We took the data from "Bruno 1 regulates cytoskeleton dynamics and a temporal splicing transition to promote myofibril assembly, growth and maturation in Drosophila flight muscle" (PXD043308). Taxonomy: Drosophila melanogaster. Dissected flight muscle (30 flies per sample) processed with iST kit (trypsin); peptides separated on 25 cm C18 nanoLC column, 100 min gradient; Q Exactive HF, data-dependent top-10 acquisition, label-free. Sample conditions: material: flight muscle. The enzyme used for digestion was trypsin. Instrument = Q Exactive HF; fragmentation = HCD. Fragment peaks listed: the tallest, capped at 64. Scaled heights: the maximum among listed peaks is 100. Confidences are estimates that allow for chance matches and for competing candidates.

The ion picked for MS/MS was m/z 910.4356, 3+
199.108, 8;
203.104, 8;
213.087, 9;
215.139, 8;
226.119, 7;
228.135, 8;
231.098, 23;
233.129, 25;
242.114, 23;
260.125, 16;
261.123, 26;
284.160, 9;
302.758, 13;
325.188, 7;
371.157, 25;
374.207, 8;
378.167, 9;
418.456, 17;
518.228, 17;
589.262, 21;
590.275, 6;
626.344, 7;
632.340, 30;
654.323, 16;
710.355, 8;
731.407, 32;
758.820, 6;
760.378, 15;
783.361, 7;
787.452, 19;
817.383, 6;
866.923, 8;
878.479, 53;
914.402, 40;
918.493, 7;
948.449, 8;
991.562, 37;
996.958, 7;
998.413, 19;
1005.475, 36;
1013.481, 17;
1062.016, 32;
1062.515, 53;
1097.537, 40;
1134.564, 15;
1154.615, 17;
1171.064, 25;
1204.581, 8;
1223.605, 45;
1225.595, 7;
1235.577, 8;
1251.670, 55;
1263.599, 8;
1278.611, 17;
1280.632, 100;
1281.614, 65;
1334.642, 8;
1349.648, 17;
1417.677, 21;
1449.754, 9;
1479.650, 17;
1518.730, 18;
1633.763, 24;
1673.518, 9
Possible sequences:
* SATEFAINYVN[+0.9840]THGPLVMETNTYR (confidence 98%)
Modified residues: deamidation on N11; Matched intensity: 53%; Precursor neutral mass: 2728.285 Da
Annotation:
  654.323 y5+
  783.361 y6+
  914.402 y7+
  1013.481 y8+
  1223.605 y10+
  1280.632 y11+
  1417.677 y12+
  1518.730 y13+
  1633.763 y14+
  817.383 y14++
  866.923 y15++
  948.449 y16++
  1005.475 y17++
  1062.016 y18++
  1097.537 y19++
  1171.064 y20++
  1235.577 y21++
  260.125 b3+
  1263.599 y11-NH3+
  996.958 y17-NH3++
  242.114 b3-H2O+
  371.157 b4-H2O+
  518.228 b5-H2O+
  589.262 b6-H2O+
  203.104 internal TE-CO
  213.087 internal TE-H2O
  228.135 internal IN
  231.098 internal TE
  378.167 internal TEF
  1062.515 y18++ iso1